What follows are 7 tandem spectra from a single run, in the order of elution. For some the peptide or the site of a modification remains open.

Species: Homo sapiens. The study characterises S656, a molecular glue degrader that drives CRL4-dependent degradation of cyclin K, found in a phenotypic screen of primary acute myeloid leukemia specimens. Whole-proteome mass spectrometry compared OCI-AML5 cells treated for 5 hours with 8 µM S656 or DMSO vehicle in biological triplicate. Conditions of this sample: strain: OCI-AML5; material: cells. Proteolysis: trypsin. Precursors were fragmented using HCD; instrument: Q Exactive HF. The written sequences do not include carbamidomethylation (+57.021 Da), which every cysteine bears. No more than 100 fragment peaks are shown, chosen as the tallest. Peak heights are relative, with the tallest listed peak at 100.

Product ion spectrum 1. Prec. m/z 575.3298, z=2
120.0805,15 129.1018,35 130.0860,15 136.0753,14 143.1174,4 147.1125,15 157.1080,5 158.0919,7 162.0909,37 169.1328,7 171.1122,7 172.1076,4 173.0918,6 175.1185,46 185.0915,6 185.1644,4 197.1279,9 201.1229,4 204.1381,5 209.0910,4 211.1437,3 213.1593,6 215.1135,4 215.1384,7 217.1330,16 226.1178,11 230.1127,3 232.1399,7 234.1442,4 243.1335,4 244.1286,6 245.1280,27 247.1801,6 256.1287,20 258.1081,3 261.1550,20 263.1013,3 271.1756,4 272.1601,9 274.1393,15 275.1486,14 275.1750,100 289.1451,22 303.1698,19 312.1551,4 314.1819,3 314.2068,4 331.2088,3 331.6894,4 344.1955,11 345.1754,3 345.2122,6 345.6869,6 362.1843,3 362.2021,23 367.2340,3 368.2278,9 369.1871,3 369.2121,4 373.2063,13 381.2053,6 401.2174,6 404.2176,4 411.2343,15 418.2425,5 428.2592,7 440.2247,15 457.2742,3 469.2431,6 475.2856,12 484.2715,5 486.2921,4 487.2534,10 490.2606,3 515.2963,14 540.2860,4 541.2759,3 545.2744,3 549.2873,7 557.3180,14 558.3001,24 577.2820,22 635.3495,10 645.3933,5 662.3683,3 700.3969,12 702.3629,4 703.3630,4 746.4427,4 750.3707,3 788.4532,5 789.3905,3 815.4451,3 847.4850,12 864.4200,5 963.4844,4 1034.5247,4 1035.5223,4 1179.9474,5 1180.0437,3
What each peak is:
- 147.1125: y1 +K
- 261.1550: y2 +N
- 362.2021: y3 +T
- 475.2856: y4 +I
- 645.3933: y6 +AV
- 746.4427: y7 +T
- 847.4850: y8 +T
- 303.1698: b2 +(+26)-YL
- 404.2176: b3 +T
- 788.4532: b7
- 129.1018: y1-H2O
- 130.0860: y1-NH3
- 244.1286: y2-NH3
- 344.1955: y3-H2O
- 345.1754: y3-NH3
- 457.2742: y4-H2O
- 487.2534: b4-H2O
- 162.0909: a1
- 275.1750: a2
- 256.1287: int. TTA-H2O
- 272.1601: int. TAV
- 274.1393: int. TTA
- 314.2068: int. VIT
- 373.2063: int. TTAV
- 136.0753: Imm-Y
Possible identities:
1. (+26)-YLTTAVITNK (confidence 0.90)
Bond coverage: 7 of 9 | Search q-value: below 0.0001

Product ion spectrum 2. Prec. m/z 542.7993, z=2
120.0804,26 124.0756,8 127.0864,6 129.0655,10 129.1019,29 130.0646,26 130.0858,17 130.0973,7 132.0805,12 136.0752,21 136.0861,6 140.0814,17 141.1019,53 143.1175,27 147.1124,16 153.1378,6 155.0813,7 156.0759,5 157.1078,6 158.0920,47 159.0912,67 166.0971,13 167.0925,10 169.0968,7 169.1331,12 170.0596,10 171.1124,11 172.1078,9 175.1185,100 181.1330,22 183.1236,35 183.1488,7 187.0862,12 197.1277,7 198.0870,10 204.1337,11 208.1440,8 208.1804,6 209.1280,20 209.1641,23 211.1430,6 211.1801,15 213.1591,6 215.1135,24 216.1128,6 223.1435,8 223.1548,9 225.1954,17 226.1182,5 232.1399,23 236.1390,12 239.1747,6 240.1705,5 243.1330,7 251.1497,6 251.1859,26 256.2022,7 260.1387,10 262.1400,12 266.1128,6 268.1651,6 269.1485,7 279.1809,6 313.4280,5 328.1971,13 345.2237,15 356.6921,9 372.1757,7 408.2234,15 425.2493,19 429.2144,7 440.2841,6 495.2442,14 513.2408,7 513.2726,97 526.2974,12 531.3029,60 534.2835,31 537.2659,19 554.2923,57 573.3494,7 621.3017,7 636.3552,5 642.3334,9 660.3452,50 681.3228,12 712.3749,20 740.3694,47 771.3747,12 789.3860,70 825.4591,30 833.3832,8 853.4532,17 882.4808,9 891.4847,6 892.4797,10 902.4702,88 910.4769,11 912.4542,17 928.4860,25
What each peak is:
- 175.1185: y1 +R
- 232.1399: y2 +G
- 345.2237: y3 +L
- 531.3029: y4 +W
- 660.3452: y5 +E
- 789.3860: y6 +E
- 902.4702: y7 +L
- 183.1236: b1 +(+26)-R
- 425.2493: b3 +LE
- 554.2923: b4 +E
- 740.3694: b5 +W
- 853.4532: b6 +L
- 910.4769: b7 +G
- 157.1078: y1-H2O
- 158.0920: y1-NH3
- 215.1135: y2-NH3
- 328.1971: y3-NH3
- 642.3334: y5-H2O
- 771.3747: y6-H2O
- 279.1809: b2-NH3
- 408.2234: b3-NH3
- 537.2659: b4-NH3
- 526.2974: a4
- 712.3749: a5
- 825.4591: a6
- 882.4808: a7
- 534.2835: precursor-NH3^2
- 143.1175: int. LG-CO
- 171.1124: int. LG
- 243.1330: int. LE
- 372.1757: int. LEE
- 429.2144: int. EWL
- 159.0912: Imm-W
Possible identities:
1. (+26)-RLEEWLGR (confidence 0.90)
Bond coverage: 7 of 7 | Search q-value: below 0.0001

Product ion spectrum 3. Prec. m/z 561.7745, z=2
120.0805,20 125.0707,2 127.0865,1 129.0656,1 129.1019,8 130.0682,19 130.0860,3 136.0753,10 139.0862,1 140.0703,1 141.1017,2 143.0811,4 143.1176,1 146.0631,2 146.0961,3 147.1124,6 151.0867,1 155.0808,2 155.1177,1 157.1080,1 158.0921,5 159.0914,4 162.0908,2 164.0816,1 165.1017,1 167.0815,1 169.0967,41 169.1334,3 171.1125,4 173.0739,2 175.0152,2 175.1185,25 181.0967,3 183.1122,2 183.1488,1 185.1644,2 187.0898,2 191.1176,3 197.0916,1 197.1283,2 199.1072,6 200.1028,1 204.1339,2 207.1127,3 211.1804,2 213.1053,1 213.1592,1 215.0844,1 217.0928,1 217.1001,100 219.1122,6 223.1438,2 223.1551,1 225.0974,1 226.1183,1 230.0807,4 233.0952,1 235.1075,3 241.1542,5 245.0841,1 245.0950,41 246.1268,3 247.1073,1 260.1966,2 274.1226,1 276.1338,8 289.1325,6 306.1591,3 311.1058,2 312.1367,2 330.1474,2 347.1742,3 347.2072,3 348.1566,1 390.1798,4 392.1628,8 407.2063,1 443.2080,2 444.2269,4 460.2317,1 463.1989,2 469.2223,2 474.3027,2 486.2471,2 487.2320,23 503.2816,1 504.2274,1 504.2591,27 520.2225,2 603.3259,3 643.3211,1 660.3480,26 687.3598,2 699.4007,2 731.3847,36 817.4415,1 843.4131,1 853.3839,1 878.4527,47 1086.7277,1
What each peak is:
- 175.1185: y1 +R
- 306.1591: y2 +M
- 407.2063: y3 +T
- 504.2591: y4 +P
- 603.3259: y5 +V
- 660.3480: y6 +G
- 731.3847: y7 +A
- 878.4527: y8 +F
- 245.0950: b2 +(+26)-SM
- 392.1628: b3 +F
- 463.1989: b4 +A
- 520.2225: b5 +G
- 157.1080: y1-H2O
- 158.0921: y1-NH3
- 289.1325: y2-NH3
- 390.1798: y3-NH3
- 486.2471: y4-H2O
- 487.2320: y4-NH3
- 643.3211: y6-NH3
- 217.1001: a2
- 129.0656: int. AG
- 169.1334: int. VP-CO
- 171.1125: int. PT-CO
- 181.0967: int. PT-H2O
- 191.1176: int. FA-CO
- 197.1283: int. VP
- 199.1072: int. PT
- 215.0844: int. TM-H2O
- 219.1122: int. FA
- 233.0952: int. TM
- 276.1338: int. FAG
- 312.1367: int. PTM-H2O
- 330.1474: int. PTM
- 120.0805: Imm-F
Possible identities:
1. (+26)-SMFAGVPTMR (confidence 0.85)
Bond coverage: 8 of 9 | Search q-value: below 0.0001

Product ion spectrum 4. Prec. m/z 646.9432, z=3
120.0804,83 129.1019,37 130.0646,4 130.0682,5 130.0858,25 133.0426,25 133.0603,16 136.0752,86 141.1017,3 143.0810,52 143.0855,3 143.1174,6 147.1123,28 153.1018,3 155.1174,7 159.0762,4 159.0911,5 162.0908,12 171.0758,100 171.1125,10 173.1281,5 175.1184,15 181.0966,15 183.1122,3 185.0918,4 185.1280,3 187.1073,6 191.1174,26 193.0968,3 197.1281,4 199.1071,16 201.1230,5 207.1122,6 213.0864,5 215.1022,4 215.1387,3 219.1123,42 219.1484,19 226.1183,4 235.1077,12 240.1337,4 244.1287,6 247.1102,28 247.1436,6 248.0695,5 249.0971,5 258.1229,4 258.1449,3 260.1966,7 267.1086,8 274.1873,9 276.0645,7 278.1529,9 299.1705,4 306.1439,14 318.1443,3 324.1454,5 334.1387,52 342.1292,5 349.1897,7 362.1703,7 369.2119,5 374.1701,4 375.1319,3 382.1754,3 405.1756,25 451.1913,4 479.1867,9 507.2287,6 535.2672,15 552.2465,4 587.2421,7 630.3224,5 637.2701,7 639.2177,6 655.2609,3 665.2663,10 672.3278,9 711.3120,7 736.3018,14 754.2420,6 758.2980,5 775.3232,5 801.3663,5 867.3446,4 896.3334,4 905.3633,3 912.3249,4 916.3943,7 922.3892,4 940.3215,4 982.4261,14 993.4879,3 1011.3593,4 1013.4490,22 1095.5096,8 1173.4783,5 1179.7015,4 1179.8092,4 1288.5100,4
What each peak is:
- 147.1123: y1 +K
- 278.1529: y2 +M
- 349.1897: y3 +A
- 535.2672: y4 +W
- 672.3278: y5 +H
- 801.3663: y6 +E
- 916.3943: y7 +D
- 1013.4490: y8 +P
- 507.2287: y8^2
- 1173.4783: y9 +C
- 587.2421: y9^2
- 1288.5100: y10 +D
- 171.0758: b2 +(+26)-SG
- 334.1387: b3 +Y
- 405.1756: b4 +A
- 552.2465: b5 +F
- 129.1019: y1-H2O
- 130.0858: y1-NH3
- 143.0810: a2
- 306.1439: a3
- 185.0918: int. PD-CO
- 187.1073: int. VD-CO
- 191.1174: int. AF-CO
- 207.1122: int. YA-CO
- 213.0864: int. PD
- 215.1022: int. VD
- 219.1123: int. AF
- 219.1484: int. FV-CO
- 235.1077: int. YA
- 247.1436: int. FV
- 248.0695: int. DC-CO
- 249.0971: int. EH-H2O
- 258.1229: int. WA
- 267.1086: int. EH
- 276.0645: int. DC
- 324.1454: int. HW
- 342.1292: int. PDE
- 362.1703: int. FVD
- 375.1319: int. VDC
- 382.1754: int. YAF
- 479.1867: int. PDEH
- 665.2663: int. PDEHW
- 736.3018: int. PDEHWA
- 120.0804: Imm-F
- 133.0426: Imm-C(cam)
- 136.0752: Imm-Y
- 159.0911: Imm-W
Possible identities:
1. (+26)-SGYAFVDCPDEHWAMK (confidence 0.90)
Bond coverage: 14 of 15 | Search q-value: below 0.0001

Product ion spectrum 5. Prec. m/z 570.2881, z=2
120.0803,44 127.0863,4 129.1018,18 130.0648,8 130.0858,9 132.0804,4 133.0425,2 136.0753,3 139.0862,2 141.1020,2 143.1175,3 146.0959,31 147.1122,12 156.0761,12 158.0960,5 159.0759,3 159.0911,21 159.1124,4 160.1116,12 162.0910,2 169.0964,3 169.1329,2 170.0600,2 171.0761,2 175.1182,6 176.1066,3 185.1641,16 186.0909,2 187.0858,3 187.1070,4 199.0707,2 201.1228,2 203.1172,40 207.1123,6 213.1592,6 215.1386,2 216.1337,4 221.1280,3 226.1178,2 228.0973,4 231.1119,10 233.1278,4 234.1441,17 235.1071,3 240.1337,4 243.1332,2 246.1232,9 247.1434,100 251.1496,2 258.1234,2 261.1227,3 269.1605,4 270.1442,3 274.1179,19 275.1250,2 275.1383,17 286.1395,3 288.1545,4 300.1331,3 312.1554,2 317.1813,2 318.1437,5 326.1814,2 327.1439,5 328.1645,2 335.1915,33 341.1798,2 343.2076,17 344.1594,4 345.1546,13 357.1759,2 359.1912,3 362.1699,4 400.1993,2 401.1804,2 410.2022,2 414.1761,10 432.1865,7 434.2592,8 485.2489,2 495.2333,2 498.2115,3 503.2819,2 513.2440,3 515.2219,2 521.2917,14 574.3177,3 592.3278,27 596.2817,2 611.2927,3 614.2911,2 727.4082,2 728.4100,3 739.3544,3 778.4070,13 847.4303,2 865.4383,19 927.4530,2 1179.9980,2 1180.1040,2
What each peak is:
- 147.1122: y1 +K
- 234.1441: y2 +S
- 335.1915: y3 +T
- 434.2592: y4 +V
- 521.2917: y5 +S
- 592.3278: y6 +A
- 778.4070: y7 +W
- 865.4383: y8 +S
- 275.1383: b2 +(+26)-TF
- 362.1699: b3 +S
- 129.1018: y1-H2O
- 130.0858: y1-NH3
- 216.1337: y2-H2O
- 317.1813: y3-H2O
- 503.2819: y5-H2O
- 574.3177: y6-H2O
- 288.1545: y6-NH3^2
- 847.4303: y8-H2O
- 344.1594: b3-H2O
- 247.1434: a2
- 159.0759: int. AS
- 159.1124: int. SV-CO
- 169.0964: int. SV-H2O
- 187.1070: int. SV
- 201.1228: int. VT
- 207.1123: int. FS-CO
- 235.1071: int. FS
- 246.1232: int. SW-CO
- 258.1234: int. WA
- 274.1179: int. SW
- 327.1439: int. SWA-H2O
- 345.1546: int. SWA
- 359.1912: int. ASVT
- 432.1865: int. SWAS
- 120.0803: Imm-F
- 159.0911: Imm-W
Possible identities:
1. (+26)-TFSWASVTSK (confidence 0.80)

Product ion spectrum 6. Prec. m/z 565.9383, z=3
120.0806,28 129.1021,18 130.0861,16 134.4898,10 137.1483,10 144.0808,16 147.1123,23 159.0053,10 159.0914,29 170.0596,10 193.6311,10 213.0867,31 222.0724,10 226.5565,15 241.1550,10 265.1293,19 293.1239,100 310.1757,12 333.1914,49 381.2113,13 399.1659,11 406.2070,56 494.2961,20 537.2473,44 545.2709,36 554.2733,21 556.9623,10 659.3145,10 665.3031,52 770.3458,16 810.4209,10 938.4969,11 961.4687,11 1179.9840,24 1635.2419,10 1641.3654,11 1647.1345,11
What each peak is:
- 147.1123: y1 +K
- 333.1914: y2 +W
- 545.2709: y4 +PD
- 659.3145: y5 +N
- 293.1239: b2 +(+26)-EH
- 406.2070: b3 +I
- 537.2473: b4 +M
- 665.3031: b5 +Q
- 129.1021: y1-H2O
- 130.0861: y1-NH3
- 770.3458: y6-NH3
- 265.1293: a2
- 213.0867: int. PD
- 399.1659: int. PDW
- 159.0914: Imm-W
Possible identities:
1. (+26)-EHIMQMLQNPDWK (confidence 0.90)
Bond coverage: 8 of 12 | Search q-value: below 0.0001

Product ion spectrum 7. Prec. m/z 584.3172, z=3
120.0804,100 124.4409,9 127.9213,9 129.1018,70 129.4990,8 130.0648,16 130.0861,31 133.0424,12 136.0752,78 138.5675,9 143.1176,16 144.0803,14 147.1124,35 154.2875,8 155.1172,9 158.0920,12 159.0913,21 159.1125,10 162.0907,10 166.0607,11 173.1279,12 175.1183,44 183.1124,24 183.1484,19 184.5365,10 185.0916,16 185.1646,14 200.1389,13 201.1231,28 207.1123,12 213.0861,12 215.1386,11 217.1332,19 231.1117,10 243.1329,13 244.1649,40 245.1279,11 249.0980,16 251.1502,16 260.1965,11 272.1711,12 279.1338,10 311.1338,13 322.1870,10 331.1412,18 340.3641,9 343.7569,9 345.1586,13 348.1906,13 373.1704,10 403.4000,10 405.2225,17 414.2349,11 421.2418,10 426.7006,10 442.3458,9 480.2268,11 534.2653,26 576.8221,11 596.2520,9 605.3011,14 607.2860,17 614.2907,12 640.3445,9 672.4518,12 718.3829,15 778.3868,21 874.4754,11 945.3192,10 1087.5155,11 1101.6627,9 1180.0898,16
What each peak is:
- 147.1124: y1 +K
- 605.3011: y5
- 718.3829: y6 +L
- 874.4754: y8 +GV
- 405.2225: b3 +(+26)-QHL
- 534.2653: b4 +E
- 778.3868: b6 +PF
- 129.1018: y1-H2O
- 130.0861: y1-NH3
- 614.2907: b5-NH3
- 120.0804: Imm-F
Possible identities:
1. (+26)-QHLEPFVGVLSSHFK (confidence 0.85)
Bond coverage: 7 of 14 | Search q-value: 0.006